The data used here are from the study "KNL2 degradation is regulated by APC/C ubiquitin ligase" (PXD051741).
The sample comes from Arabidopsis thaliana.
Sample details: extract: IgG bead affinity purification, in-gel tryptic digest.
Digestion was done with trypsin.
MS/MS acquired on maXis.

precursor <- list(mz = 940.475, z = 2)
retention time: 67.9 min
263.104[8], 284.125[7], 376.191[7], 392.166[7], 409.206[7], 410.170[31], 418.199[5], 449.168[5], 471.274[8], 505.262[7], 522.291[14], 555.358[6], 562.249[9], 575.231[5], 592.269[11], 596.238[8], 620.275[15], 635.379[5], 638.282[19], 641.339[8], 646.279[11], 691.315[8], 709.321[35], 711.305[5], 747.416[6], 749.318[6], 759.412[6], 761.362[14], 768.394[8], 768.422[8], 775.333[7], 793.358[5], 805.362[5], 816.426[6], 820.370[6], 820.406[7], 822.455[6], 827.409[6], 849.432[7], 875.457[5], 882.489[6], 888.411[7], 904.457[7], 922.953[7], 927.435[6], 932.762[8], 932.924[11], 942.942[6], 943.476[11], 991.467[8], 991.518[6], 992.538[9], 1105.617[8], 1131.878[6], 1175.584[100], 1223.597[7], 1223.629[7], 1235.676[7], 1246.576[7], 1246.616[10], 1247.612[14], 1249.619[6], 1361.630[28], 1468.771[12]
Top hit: APDQSFELTNAAIDFLK 90%
PTMs: none
Formula: C85H130N20O28
Theoretical neutral mass: 1878.9363 Da
Backbone bonds with an ion: 7 of 16
Neutral mass: 1878.935 Da
Fragment matches: b3 284.125, y4-NH3 505.262, y4 522.291, y5 635.379, b6 646.279, b7 775.333, b8 888.411, y9 992.538, y10 1105.617, y13 1468.771